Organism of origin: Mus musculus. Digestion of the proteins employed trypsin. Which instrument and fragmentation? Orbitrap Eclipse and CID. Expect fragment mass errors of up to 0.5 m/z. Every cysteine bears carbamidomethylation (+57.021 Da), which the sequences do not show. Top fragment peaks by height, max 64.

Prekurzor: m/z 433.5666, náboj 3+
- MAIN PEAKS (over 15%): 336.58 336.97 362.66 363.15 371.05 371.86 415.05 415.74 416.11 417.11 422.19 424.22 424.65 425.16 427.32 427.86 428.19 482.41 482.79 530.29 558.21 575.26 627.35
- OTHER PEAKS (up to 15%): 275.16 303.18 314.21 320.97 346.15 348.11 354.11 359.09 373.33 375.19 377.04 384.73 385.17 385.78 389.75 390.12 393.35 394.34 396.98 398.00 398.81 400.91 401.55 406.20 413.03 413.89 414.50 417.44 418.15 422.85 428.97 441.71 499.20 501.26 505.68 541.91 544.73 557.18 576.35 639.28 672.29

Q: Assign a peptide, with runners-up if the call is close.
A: PLYSNPPLNGAR, near certain, 99%

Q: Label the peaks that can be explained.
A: 303.18 (y3), 314.21 (y6^2), 336.97 (b6^2), 346.15 (a3), 362.66 (y7^2), 385.17 (b7^2), 427.86 (precursor-H2O^3), 530.29 (y5), 544.73 (y10^2), 557.18 (b5-H2O), 558.21 (b5-NH3), 575.26 (b5), 576.35 (b5 13C), 627.35 (y6), 672.29 (b6)